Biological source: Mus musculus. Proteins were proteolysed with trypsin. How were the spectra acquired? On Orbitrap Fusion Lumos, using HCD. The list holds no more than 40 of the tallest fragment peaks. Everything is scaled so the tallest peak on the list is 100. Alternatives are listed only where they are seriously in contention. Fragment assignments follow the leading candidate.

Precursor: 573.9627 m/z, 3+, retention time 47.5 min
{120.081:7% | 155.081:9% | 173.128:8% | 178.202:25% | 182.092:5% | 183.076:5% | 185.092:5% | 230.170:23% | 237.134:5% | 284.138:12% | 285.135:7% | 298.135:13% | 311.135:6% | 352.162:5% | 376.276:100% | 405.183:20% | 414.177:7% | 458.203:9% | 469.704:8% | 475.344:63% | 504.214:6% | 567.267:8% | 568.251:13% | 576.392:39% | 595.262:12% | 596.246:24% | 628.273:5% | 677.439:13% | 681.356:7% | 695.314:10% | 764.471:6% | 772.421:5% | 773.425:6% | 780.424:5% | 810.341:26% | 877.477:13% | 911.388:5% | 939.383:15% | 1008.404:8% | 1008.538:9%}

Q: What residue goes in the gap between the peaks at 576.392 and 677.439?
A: Delta = 101.047; match: threonine (T) (residue mass 101.048).

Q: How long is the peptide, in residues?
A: 13 residues long.

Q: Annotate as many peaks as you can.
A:
376.276	y1 +K[TMT6plex]
475.344	y2 +V
576.392	y3 +T
677.439	y4 +T
764.471	y5 +S
1008.538	y7 +DE
182.092	b2-H2O
183.076	b2-NH3
311.135	b3-H2O
458.203	b4-H2O
595.262	b5-H2O
596.246	b5-NH3
298.135	b5-H2O 2+
695.314	b6-NH3
810.341	b7-NH3
405.183	b7-H2O 2+
939.383	b8-NH3
469.704	b8-H2O 2+
237.134	int(HV)
285.135	int(FH)
352.162	int(HVD)
414.177	int(EFH)
120.081	immonium F
230.170	tag ion

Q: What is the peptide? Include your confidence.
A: QAEFHVDESTTVK[TMT6plex] (0.99)

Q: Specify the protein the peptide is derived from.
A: Alpha-1-antitrypsin 1-5 (Serpina1e, Q00898), residues 223 to 235.